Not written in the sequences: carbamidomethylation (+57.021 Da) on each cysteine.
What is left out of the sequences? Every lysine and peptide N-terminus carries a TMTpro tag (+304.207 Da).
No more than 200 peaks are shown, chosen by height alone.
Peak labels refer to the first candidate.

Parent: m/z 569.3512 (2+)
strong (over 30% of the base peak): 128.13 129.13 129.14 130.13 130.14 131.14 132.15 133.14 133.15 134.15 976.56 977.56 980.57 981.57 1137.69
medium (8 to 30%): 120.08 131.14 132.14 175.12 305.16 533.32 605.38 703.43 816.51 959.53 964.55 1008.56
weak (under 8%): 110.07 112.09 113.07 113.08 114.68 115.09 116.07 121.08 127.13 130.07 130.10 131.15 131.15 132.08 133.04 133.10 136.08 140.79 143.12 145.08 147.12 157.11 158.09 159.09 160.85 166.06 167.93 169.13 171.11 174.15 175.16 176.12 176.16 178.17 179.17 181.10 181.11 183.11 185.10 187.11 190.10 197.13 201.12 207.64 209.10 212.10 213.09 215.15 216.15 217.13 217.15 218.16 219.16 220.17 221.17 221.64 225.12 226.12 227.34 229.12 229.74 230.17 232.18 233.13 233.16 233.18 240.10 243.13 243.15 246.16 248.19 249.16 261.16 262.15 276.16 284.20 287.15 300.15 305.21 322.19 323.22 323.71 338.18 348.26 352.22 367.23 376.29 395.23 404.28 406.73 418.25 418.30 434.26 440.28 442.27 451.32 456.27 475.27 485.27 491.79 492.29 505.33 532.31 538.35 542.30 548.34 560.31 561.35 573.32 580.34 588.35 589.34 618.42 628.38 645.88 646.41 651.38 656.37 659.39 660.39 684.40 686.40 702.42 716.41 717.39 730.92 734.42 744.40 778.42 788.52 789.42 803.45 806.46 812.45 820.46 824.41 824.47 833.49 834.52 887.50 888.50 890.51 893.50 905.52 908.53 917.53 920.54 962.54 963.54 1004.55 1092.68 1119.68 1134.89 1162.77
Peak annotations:
175.12 y1 +R
322.19 y2 +F
492.29 y4 +GL
605.38 y5 +L
734.42 y6 +E
404.28 b1 +V
533.32 b2 +E
646.41 b3 +L
703.43 b4 +G
816.51 b5 +L
157.11 y1-18
158.09 y1-17
305.16 y2-17
418.25 y3-17
475.27 y4-17
588.35 y5-17
716.41 y6-18
717.39 y6-17
376.29 a1
505.33 a2
618.42 a3
788.52 a5
1137.69 prec
284.20 internal LGL
300.15 internal ELG
112.09 immonium R-17
120.08 immonium F
305.21 cleaved tag
127.13 reporter ion
128.13 reporter ion
129.13 reporter ion
129.14 reporter ion
130.13 reporter ion
130.14 reporter ion
131.14 reporter ion
131.14 reporter ion
131.15 reporter ion
132.14 reporter ion
132.15 reporter ion
133.14 reporter ion
133.15 reporter ion
134.15 reporter ion
121.08 immonium F iso1
176.12 y1 iso1
Leading candidate: VELGLFR
Reliability: very high, 99%
Other candidates: -
Modified residues: only the fixed ones; Error: +0.0 ppm; Backbone bonds with an ion: 6 of 6; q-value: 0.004; Protein: GDP-D-glucose phosphorylase 1 (Gdpgp1, A0A8I5Y6P3); Residues: 71-77; Measured neutral mass: 1136.688 Da

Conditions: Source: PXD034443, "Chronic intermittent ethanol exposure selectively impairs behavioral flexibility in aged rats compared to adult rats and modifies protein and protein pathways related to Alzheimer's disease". Derived from Rattus norvegicus. Recorded for this sample: material: hippocampus; time: aged (70 weeks old at start); tmt mix: ethanol gavage and water gavage rats; fraction: 11. Digest: trypsin. Instrument: Q Exactive HF.